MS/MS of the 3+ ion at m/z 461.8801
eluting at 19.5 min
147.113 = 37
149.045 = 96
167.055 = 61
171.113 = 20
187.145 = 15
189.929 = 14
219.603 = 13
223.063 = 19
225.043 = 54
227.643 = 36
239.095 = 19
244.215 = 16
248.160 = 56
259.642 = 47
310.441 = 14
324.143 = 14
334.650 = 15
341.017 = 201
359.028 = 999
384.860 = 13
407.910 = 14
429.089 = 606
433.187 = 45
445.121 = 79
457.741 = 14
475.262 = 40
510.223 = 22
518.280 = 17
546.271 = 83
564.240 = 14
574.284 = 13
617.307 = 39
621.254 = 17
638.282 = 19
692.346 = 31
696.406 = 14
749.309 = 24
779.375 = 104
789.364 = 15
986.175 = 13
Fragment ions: y(1) +K 147.11, y(2) +T 248.16, y(4) +M[+15.9949]D 510.22, y(5) +Q 638.28, b(3) +M[+15.9949]RE 433.19, b(4) +L 546.27, b(5) +A 617.31, y(5)-CH4SO 574.28, y(5)-NH3 621.25, y(6)-H2O 749.31, a(4) 518.28
Possible identities:
#1 M[+15.9949]RELAEQM[+15.9949]DTK - 0.90
Formula: C54H94N16O22S2; Calculated monoisotopic mass: 1382.6170 Da; Precursor error: +1.1 ppm; Backbone bonds with an ion: 7 of 10; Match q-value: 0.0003; Source protein: Uncharacterized protein (EHI_083620, C4M946); Protein positions: 148-158; Observed mass: 1382.618 Da; Residues the ladder does not order: M1-E3, M8-D9

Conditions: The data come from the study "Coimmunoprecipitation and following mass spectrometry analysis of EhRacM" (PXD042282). Organism of origin: Entamoeba histolytica HM-1:IMSS. Recorded for this sample: strain: HM-1:IMSS; material: trophozoites; genotype: HA-EhRacM overexpression; treatment: DSP crosslinking; medium: BIS medium; extract: anti-HA co-immunoprecipitation eluate. enzyme=trypsin. The instrument used was Orbitrap Fusion Lumos.